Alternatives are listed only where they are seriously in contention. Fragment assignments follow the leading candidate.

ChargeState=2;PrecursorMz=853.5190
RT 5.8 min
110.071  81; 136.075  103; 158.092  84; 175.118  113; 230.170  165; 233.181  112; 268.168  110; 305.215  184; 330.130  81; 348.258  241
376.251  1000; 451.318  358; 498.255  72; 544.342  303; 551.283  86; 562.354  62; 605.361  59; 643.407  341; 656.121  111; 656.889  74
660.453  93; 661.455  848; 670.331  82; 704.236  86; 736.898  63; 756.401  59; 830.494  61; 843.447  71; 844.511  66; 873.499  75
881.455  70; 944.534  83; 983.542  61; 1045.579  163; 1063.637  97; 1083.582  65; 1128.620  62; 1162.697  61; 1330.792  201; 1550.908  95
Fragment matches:
* 451.32 = y1 +K(tmtpro)
* 661.46 = y3 +PL
* 1063.64 = y7
* 1162.70 = y8 +V
* 1330.79 = y10 +PA
* 376.25 = b1 +(tmtpro)-A
* 544.34 = b3 +PA
* 643.41 = b4 +V
* 873.50 = b6 +TE
* 944.53 = b7 +A
* 1045.58 = b8 +T
* 656.89 = y10-H2O^2+
* 348.26 = a1
* 844.51 = parent-H2O^2+
* 498.26 = internal PAVTE
* 305.22 = intact tag
Best match: (tmtpro)-APAVTEATPLK(tmtpro) 0.99
Modifications: a TMTpro tag on the N-terminus and a TMTpro tag on K11
Elemental formula: C65[13C]14H134N14[15N]4O22
Calculated mass: 1705.0271 Da
Precursor mass error: -2.1 ppm
Matched intensity: 67%
Backbone bonds with an ion: 7 of 10
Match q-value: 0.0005
From protein: Ankyrin-3 (ANK3, Q12955)
Residues: 1602-1612
Taxon: Homo sapiens
Measured neutral mass: 1705.023 Da

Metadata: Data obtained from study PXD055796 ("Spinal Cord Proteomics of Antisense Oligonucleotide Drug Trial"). The biological source of the sample is Homo sapiens. The enzyme used for digestion was trypsin. The spectra come from Orbitrap Astral, and fragmentation was by HCD.